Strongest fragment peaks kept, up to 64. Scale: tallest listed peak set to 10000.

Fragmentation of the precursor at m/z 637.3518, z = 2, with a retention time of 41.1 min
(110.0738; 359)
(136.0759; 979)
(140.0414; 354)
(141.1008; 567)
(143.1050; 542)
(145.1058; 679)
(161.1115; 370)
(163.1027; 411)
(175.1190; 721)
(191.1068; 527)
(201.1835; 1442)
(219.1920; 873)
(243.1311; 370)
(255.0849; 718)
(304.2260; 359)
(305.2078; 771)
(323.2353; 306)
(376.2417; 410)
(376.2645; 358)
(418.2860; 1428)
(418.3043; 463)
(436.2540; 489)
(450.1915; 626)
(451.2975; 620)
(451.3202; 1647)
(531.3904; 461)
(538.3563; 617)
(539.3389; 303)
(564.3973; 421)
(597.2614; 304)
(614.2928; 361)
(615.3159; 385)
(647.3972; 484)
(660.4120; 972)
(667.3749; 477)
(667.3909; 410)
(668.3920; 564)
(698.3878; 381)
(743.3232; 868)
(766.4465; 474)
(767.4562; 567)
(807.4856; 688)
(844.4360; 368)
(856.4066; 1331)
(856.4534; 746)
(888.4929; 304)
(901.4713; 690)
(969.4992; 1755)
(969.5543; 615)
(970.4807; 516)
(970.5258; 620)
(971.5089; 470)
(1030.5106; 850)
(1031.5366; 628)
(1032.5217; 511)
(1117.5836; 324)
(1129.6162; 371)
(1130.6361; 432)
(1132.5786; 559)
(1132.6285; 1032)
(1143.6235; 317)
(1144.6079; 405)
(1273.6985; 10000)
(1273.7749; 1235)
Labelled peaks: Y immonium = 136.0759, y1 = 175.1190, b1 = 418.3043, y3-NH3 = 450.1915, b2 = 531.3904, y4-NH3 = 597.2614, y4 = 614.2928, b3 = 660.4120, y5 = 743.3232, b4 = 807.4856, y6 = 856.4066, prec = 1273.6985
First choice: [+304.2054]-LLEFYER
Confidence in the match: 90%
Molecular formula: C53[13C]7H92N13[15N]O16; Precursor mass error: -10.2 ppm; Matched intensity: 36%; Bonds covered: 5 of 6; Source protein: NADH dehydrogenase [ubiquinone] iron-sulfur protein 2 (nad7, A0A8F2YV05); Position in protein: 141-147; Organism: Arachis hypogaea; Measured neutral mass: 1272.689 Da; Order taken from the database: Y5-E6

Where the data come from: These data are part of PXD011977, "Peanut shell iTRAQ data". organism=Arachis hypogaea. Conditions of this sample: run type: fraction series; material: shell; extract: high-pH reversed-phase peptide fraction; itraq channels: mixed treatment conditions. Proteins were digested with trypsin. The data come from TripleTOF 5600.